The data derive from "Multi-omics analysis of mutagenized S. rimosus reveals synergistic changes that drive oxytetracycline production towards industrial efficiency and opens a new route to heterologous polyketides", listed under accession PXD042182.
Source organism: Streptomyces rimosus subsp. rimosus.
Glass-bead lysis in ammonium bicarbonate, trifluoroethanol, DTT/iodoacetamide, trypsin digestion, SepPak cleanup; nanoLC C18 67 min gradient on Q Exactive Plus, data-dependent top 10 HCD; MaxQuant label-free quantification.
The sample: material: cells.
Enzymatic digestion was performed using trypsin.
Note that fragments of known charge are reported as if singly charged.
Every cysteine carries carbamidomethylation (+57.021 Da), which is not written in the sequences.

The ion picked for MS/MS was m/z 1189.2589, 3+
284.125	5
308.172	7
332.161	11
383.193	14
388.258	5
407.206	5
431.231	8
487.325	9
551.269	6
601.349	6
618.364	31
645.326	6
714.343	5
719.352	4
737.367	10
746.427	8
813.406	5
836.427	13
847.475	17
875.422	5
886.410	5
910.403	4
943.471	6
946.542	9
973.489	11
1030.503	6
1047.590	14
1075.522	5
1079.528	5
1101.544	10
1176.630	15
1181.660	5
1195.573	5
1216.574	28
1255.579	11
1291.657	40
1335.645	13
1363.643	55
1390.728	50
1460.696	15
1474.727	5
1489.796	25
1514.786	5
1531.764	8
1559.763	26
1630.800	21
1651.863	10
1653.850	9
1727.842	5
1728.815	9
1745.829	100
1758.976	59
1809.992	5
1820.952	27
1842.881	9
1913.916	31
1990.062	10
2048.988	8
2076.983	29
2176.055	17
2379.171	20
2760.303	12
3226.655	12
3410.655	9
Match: LGHQDSVVHQDFPVADPAYVVDETVTCVVQIK - 0.99
Elemental formula: C158H245N41O51S
Calculated monoisotopic mass: 3564.7559 Da
Error: -0.3 ppm
Intensity explained: 73%
Taxon: Streptomyces rimosus
Order not shown by the fragments: L1-H3, Q4-V7, C27-V28, Q30-K32
Annotation: y3 at 388.258; y4 at 487.325; y6 at 746.427; y7 at 847.475; y8 at 946.542; y9 at 1047.590; y10 at 1176.630; y11 at 1291.657; y12 at 1390.728; y13 at 1489.796; y16 at 1820.952; b3 at 308.172; b7 at 737.367; b8 at 836.427; b9 at 973.489; b10 at 1101.544; b11 at 1216.574; b12 at 1363.643; b13 at 1460.696; b14 at 1559.763; b15 at 1630.800; b16 at 1745.829; b17 at 1842.881; b18 at 1913.916; b19 at 2076.983; b20 at 2176.055; b22++ at 1195.573; b7-H2O at 719.352; b16-NH3 at 1728.815; b20-H2O++ at 1079.528; a12 at 1335.645; a14 at 1531.764; a19 at 2048.988; internal ADP at 284.125; internal PAY at 332.161; internal PVAD at 383.193; internal PAYV at 431.231; internal PAYVVD at 645.326